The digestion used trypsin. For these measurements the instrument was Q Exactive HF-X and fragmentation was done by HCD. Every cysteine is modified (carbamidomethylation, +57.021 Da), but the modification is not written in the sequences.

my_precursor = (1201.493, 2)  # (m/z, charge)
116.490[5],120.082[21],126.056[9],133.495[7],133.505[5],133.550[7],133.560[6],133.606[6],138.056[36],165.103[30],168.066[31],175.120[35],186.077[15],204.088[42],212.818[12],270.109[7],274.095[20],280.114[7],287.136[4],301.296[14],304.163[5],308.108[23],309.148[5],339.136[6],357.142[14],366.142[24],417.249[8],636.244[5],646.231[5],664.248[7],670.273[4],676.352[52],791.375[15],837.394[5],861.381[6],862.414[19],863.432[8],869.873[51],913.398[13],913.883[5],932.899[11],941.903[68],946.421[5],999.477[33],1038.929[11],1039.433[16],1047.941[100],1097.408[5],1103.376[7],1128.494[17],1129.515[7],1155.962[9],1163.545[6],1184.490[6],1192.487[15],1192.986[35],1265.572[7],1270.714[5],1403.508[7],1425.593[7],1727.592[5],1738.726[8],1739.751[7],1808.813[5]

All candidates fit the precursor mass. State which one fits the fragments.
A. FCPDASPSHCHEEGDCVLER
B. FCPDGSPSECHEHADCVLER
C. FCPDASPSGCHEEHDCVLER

B. b and y ions with a match: 8 for A, 17 for B and 8 for C.

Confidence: very strong, 99%
Explained peaks: imm F = 120.082; y1+ = 175.120; int(PDG) = 270.109; a2+ = 280.114; y2-NH3+ = 287.136; y2+ = 304.163; b2+ = 308.108; int(PDGS) = 357.142; y3+ = 417.249; a6+ = 636.244; b6-H2O+ = 646.231; b6+ = 664.248; y5+ = 676.352; y6+ = 791.375; y7+ = 862.414; y14++ = 869.873; y15++ = 913.398; y16-H2O++ = 932.899; y16++ = 941.903; y8+ = 999.477; y18-H2O++ = 1038.929; y18-NH3++ = 1039.433; y18++ = 1047.941; prec-H2O++ = 1192.487; prec-NH3++ = 1192.986; y10+ = 1265.572; b12+ = 1403.508; y11+ = 1425.593; y14+ = 1738.726